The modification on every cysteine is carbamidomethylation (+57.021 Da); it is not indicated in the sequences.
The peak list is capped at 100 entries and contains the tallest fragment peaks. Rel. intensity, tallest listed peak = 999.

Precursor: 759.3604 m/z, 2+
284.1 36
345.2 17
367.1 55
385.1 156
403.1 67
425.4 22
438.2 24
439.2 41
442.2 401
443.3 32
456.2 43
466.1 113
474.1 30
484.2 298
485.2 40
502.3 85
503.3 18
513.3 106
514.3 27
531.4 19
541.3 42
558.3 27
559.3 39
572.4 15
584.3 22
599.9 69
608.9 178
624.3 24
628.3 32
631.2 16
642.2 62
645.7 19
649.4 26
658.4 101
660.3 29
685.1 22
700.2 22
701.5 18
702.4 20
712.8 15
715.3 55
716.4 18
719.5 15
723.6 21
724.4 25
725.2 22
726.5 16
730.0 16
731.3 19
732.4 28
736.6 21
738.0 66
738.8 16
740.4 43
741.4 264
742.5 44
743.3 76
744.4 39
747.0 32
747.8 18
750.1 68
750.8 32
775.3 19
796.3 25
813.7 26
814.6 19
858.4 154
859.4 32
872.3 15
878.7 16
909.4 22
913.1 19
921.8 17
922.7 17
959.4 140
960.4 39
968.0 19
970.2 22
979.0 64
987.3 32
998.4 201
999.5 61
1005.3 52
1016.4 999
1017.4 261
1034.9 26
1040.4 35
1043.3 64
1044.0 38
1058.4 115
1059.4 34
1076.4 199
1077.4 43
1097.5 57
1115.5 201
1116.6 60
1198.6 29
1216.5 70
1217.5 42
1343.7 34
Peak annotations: y4 442.2; y5 +A 513.3; y6 +D 628.3; y7 +D 743.3; y8 +D 858.4; y9 +T 959.4; y10 +G 1016.4; y11 +V 1115.5; y12 +T 1216.5; y12 2+ 608.9; y13 2+ +V 658.4; b4 403.1; b5 +V 502.3; b6 +G 559.3; b7 +T 660.3; b8 +D 775.3; b10 +DD 1005.3; b11 +A 1076.4; y10-H2O 998.4; y11-H2O 1097.5; y12-H2O 1198.6; b3-H2O 284.1; b4-H2O 385.1; b5-H2O 484.2; b6-H2O 541.3; b7-H2O 642.2; b9-H2O 872.3; b10-H2O 987.3; b11-H2O 1058.4; a5 474.1; y4 13C 443.3; b5-H2O 13C 485.2; b5 13C 503.3; y5 13C 514.3; y7 13C 744.4; y8 13C 859.4; y9 13C 960.4; y10 13C 1017.4; b11-H2O 13C 1059.4; b11 13C 1077.4; y11 13C 1116.6; y12 13C 1217.5
Rank 1: DSVTVGTDDDAPGLR
Probability correct: 99%
Calculated monoisotopic mass: 1516.7005 Da
Precursor mass error: +3.8 ppm
Backbone bonds with an ion: 10 of 14
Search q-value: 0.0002

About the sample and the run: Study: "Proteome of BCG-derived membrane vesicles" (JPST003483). The sample derives from Mycobacterium tuberculosis variant bovis BCG. Conditions of this sample: strain: BCG; material: membrane vesicles; extract: SDS-PAGE in-gel tryptic digest. Digested with trypsin. Data acquired on LTQ Orbitrap Velos Pro. Low-resolution MS/MS; allow 0.5 m/z on fragment masses.